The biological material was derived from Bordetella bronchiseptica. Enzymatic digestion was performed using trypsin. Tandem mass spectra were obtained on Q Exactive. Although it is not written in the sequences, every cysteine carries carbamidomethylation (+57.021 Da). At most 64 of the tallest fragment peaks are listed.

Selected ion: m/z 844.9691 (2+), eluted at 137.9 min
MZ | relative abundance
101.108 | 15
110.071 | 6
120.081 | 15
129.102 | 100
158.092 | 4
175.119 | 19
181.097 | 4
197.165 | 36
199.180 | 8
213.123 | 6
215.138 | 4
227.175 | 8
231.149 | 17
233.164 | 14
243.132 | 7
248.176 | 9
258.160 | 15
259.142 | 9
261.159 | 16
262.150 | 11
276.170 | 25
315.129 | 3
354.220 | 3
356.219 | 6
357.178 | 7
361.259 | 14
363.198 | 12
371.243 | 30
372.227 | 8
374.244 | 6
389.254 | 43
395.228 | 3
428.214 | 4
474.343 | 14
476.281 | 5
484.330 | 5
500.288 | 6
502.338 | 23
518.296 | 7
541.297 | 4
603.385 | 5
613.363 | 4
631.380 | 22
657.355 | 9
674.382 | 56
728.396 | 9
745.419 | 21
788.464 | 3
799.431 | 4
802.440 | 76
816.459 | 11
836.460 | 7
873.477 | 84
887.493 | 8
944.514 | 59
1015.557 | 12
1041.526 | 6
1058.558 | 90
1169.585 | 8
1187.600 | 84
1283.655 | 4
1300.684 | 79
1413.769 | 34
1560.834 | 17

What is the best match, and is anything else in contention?
KFILENAAGAPTLTSR (prob. 99%)

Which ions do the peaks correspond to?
{"a1": 101.108, "Imm-F": 120.081, "y1-NH3": 158.092, "y1": 175.119, "internal-IL-CO": 199.180, "internal-TL": 215.138, "internal-IL": 227.175, "internal-FI-CO": 233.164, "internal-LE": 243.132, "a2": 248.176, "b2-H2O": 258.160, "b2-NH3": 259.142, "internal-FI": 261.159, "y2": 262.150, "b2": 276.170, "internal-ENA": 315.129, "internal-ILE": 356.219, "internal-LEN": 357.178, "a3": 361.259, "y3": 363.198, "b3-H2O": 371.243, "b3-NH3": 372.227, "internal-FIL": 374.244, "b3": 389.254, "internal-LENA": 428.214, "a4": 474.343, "y4": 476.281, "b4-H2O": 484.330, "b4": 502.338, "a5": 603.385, "b5": 631.380, "y6-NH3": 657.355, "y6": 674.382, "b6-NH3": 728.396, "b6": 745.419, "a7": 788.464, "b7-NH3": 799.431, "y8": 802.440, "b7": 816.459, "prec-NH3 2+": 836.460, "y9": 873.477, "b8": 887.493, "b9": 944.514, "b10": 1015.557, "y11-NH3": 1041.526, "y11": 1058.558, "y12-H2O": 1169.585, "y12": 1187.600, "y13-NH3": 1283.655, "y13": 1300.684, "y14": 1413.769, "y15": 1560.834}

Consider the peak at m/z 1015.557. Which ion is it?
Ion: b10. m/z: 1015.557. Corresponds to the first 10 residues (KFILENAAGA), charge 1+.

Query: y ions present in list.
y1, y2, y3, y4, y6, y8, y9, y11, y12, y13, y14 and y15.

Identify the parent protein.
Ketol-acid reductoisomerase (NADP(+)) (ilvC, Q7WCP6), residues 289 to 304.

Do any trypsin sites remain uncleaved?
No cut occurred after K1, so the count is 1.